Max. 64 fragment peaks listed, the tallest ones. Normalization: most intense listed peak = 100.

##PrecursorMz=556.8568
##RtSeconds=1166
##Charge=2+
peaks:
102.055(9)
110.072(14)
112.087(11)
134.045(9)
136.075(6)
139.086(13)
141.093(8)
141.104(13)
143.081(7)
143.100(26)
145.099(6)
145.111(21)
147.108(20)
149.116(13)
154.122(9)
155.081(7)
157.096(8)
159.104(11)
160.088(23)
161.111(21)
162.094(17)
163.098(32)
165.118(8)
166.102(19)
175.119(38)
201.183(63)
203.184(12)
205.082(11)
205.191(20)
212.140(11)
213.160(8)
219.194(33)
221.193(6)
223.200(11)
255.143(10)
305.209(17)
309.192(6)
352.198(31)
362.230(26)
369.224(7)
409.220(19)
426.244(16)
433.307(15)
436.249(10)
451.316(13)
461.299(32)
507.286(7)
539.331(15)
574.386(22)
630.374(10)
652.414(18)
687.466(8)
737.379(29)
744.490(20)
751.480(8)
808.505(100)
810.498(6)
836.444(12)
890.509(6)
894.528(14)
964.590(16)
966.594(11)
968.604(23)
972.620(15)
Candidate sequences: {"(+304.21)-GVILGPPR": 0.99}
Modified residues: an iTRAQ 8-plex tag on the N-terminus | Molecular formula: C44[13C]7H89N14[15N]O12 | Mass error: -2.7 ppm | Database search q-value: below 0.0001 | Order not shown by the fragments: none
Peak identities: 175.119 [y1], 369.224 [y3], 426.244 [y4], 539.331 [y5], 652.414 [y6], 751.480 [y7], 362.230 [b1], 461.299 [b2], 574.386 [b3], 687.466 [b4], 744.490 [b5], 255.143 [y2-NH3], 352.198 [y3-NH3], 409.220 [y4-NH3], 433.307 [a2], 112.087 [imm(R-NH3)], 305.209 [tag ion]

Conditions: Material from Acanthochromis polyacanthus was analysed. Recorded for this sample: material: whole brain; time: juvenile, 5 weeks old; extract: protein, tryptic peptides, SCX fractionated; mixed channels: control and elevated CO2 (short-term, long-term, inter-generational) for sensitive and tolerant parental phenotypes. Cleavage enzyme: trypsin. Mass spectrometer used: Q Exactive HF.